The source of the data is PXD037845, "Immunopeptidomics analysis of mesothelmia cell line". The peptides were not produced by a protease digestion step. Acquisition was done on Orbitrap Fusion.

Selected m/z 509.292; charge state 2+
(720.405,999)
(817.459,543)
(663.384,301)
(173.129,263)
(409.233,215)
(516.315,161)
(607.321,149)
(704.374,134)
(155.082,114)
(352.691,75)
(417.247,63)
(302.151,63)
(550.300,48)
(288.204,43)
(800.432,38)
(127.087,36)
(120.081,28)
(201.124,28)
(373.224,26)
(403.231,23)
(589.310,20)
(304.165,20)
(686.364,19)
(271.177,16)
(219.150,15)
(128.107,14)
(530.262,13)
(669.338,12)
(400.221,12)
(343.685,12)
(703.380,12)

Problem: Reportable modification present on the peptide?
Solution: No.

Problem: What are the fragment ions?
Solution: 120.081 -> imm(F), 127.087 -> PG-CO internal, 155.082 -> PG internal, 173.129 -> a2, 201.124 -> b2, 271.177 -> y2-NH3, 288.204 -> y2, 302.151 -> PGF internal, 304.165 -> GFV internal, 400.221 -> y3-NH3, 409.233 -> y7²⁺, 417.247 -> y3, 516.315 -> y4, 530.262 -> PGFVE internal, 663.384 -> y5, 686.364 -> PGFVER internal, 703.380 -> y6-NH3, 720.405 -> y6, 800.432 -> y7-NH3, 817.459 -> y7

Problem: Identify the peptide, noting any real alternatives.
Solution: SIPGFVERL 0.99

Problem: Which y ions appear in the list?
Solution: y2, y3, y4, y5, y6 and y7.

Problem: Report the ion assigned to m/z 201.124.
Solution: The identity of the m/z 201.124 peak is b2: the first 2 residues (SI), charge 1+.

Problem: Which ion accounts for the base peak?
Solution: That peak, m/z 720.405, is y6: the last 6 residues (GFVERL), charge 1+.

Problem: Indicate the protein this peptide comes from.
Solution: Short transient receptor potential channel 4-associated protein (TRPC4AP, Q8TEL6), residues 293 to 301.